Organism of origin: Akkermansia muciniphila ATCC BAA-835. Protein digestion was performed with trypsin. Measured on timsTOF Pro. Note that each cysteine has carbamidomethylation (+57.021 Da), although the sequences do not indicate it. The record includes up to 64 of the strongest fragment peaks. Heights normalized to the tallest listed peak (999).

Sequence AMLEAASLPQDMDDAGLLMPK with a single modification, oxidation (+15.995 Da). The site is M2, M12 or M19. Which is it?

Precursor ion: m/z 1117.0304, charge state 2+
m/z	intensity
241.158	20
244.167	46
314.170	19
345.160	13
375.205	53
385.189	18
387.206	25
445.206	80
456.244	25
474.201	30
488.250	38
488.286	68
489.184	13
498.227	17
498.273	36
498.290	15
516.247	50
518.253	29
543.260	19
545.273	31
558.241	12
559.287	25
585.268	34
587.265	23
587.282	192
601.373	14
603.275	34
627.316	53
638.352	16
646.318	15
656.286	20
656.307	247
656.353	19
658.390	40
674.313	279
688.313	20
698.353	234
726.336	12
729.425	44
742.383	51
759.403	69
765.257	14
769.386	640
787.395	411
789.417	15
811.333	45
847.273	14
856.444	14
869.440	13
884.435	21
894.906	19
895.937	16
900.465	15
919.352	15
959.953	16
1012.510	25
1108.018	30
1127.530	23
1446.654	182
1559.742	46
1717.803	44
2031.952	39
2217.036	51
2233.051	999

There is a fit between y(3) at 375.205, y(4) at 488.286 and y(7) at 729.425 and M12, and none between y(3) at 375.205, y(4) at 488.286 and y(7) at 729.425 and M19. The ions b(6) at 587.282, b(7) at 674.313 and b(8) at 787.395 fit M12 and not M2. The modified site is M12, giving AMLEAASLPQDM[+15.9949]DDAGLLMPK.

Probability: 0.99
Marked peaks: 244.167 y(2); 314.170 int LEA; 375.205 y(3); 445.206 b(4); 488.250 a(5); 488.286 y(4); 498.227 b(5)-H2O; 516.247 b(5); 559.287 a(6); 587.282 b(6); 601.373 y(5); 646.318 a(7); 656.307 b(7)-H2O; 658.390 y(6); 674.313 b(7); 729.425 y(7); 759.403 a(8); 769.386 b(8)-H2O; 787.395 b(8); 884.435 b(9); 1012.510 b(10); 1108.018 parent-H2O++; 1127.530 b(11); 1446.654 y(13); 1559.742 y(14); 1717.803 y(16); 2233.051 parent